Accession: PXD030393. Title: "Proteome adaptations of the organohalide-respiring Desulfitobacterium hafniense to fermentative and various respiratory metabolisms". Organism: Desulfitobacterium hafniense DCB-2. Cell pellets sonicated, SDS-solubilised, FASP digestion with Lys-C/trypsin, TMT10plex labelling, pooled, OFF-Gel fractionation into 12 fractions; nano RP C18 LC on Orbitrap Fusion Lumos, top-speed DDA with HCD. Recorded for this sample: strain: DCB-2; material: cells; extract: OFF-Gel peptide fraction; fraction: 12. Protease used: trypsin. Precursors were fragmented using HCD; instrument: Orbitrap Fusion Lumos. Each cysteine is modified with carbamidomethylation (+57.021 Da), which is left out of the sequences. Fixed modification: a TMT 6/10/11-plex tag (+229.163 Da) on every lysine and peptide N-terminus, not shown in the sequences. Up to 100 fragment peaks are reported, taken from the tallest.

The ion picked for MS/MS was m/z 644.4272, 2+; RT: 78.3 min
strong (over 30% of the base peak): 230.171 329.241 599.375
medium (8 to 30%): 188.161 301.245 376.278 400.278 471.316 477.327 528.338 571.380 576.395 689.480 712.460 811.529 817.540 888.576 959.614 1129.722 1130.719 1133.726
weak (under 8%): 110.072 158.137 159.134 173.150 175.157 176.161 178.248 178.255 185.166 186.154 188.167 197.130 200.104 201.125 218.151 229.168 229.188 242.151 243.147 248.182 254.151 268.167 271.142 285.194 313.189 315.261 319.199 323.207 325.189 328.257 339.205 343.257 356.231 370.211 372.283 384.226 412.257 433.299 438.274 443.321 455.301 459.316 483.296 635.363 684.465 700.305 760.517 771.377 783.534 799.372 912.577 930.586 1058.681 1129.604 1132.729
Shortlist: {"VAAGALVTK": 0.99}
Elemental formula: C53[13C]8H108N12[15N]2O15; Theoretical neutral mass: 1286.8328 Da; Precursor mass error: +5.5 ppm
Peak annotations: internal AAG (200.104); internal VT (201.125); tag ion (230.171); internal GAL (242.151); internal AAGA (271.142); a1 (301.245); internal AGAL (313.189); b1 (329.241); a2 (372.283); y1 (376.278); b2 (400.278); a3 (443.321); y2-H2O (459.316); b3 (471.316); y2 (477.327); b4 (528.338); a5 (571.380); y3 (576.395); b5 (599.375); a6 (684.465); y4 (689.480); b6 (712.460); y5 (760.517); a7 (783.534); b7 (811.529); y6 (817.540); y7 (888.576); b8 (912.577); y8 (959.614)